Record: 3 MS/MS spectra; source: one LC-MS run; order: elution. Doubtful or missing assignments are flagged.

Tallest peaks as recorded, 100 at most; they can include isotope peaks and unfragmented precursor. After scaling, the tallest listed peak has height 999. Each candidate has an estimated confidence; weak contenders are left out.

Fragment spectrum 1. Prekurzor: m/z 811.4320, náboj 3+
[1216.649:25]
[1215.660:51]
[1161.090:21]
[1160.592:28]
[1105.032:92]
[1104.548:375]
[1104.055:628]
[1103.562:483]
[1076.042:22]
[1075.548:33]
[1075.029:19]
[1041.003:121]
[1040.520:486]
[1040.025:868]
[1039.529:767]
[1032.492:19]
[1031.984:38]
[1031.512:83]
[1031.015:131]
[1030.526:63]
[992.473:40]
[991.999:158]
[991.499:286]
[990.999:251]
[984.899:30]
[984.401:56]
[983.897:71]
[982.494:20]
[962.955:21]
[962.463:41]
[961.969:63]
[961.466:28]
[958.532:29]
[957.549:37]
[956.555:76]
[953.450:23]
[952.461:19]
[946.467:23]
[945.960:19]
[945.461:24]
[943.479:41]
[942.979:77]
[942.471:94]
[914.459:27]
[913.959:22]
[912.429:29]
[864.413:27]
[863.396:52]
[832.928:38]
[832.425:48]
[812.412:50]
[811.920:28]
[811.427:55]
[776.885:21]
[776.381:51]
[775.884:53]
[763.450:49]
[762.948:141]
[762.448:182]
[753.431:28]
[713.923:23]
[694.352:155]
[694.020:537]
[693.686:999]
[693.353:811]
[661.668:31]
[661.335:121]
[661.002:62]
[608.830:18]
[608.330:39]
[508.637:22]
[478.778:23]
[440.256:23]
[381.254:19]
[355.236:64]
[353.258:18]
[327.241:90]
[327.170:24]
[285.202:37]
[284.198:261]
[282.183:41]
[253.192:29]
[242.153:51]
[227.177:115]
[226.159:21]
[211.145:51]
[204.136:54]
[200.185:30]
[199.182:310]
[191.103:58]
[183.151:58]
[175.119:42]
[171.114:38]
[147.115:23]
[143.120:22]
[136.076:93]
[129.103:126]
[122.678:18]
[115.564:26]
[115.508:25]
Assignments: Imm-Y at 136.076 | internal-IG-CO at 143.120 | internal-IG at 171.114 | y1 at 175.119 | a2 at 199.182 | a2 13C at 200.185 | b2 at 227.177 | internal-QL at 242.153 | b3 at 284.198 | b3 13C at 285.202 | a4 at 327.241 | b4 at 355.236 | y11^2 at 608.330 | y11^2 13C at 608.830 | y14^2 at 775.884 | y14^2 13C at 776.381 | y14^2 13C2 at 776.885 | parent^3 at 811.427 | y15^2 at 832.425 | y15^2 13C at 832.928 | y16^2 at 913.959 | y16^2 13C at 914.459 | y17^2 at 942.471 | y17^2 13C at 942.979 | y17^2 13C2 at 943.479 | y18-NH3^2 at 982.494 | y18^2 at 990.999 | y18^2 13C at 991.499 | y18^2 13C2 at 991.999 | y19-H2O^2 at 1030.526 | y19-NH3^2 at 1031.015 | y19-NH3^2 13C at 1031.512 | y19^2 at 1039.529 | y19^2 13C at 1040.025 | y19^2 13C2 at 1040.520 | y20^2 at 1075.029 | y21^2 at 1103.562 | y21^2 13C at 1104.055 | y21^2 13C2 at 1104.548 | y11 at 1215.660
Leading candidate: LIGAPPGYIGYDEGGQLTEAVRR, probability 98%
Mods: none; Chemical formula: C108H170N30O34; Monoisotopic mass: 2431.2496 Da; Explained intensity: 56%; Backbone bonds with an ion: 10 of 22; Observed mass: 2431.274 Da; Order not fixed by the main ion series: G10-D12, E13-R22

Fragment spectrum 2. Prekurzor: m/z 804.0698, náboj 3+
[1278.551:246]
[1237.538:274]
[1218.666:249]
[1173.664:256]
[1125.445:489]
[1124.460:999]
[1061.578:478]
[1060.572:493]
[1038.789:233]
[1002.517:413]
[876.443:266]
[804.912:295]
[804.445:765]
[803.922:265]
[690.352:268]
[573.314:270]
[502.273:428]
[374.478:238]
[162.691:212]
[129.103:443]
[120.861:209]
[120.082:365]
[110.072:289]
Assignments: y1-H2O at 129.103 | b4-H2O at 502.273 | b7 at 876.443 | y18^2 at 1002.517 | b9 at 1060.572 | b9 13C at 1061.578 | y10 at 1124.460 | b10 at 1173.664 | y11 at 1237.538
Leading candidate: YKDLQDIIAILGMDELSDDDK, probability 60%
Observed mass: 2409.188 Da

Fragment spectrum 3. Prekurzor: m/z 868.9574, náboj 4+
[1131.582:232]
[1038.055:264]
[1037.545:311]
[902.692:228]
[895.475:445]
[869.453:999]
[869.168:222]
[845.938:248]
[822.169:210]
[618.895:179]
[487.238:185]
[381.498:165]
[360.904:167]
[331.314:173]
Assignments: y16^2 at 845.938 | y17^2 at 895.475 | y20^2 at 1037.545 | y20^2 13C at 1038.055
Leading candidate: GIPQIEVTFDIDANGIVNVSAKDTGTGKEQSIR, probability 60%
Observed mass: 3471.800 Da

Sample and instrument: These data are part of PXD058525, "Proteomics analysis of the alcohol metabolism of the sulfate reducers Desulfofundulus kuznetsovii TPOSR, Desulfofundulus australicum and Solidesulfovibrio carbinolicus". Sample conditions: material: cells; genotype: wild type; treatment: electron donor: methanol; dose: 20 mM; medium: sulfate basal medium with cobalt and vitamin B12; time: mid-exponential phase. Protease used: trypsin. Fragmentation was carried out by HCD, with Orbitrap Exploris 480 as the instrument.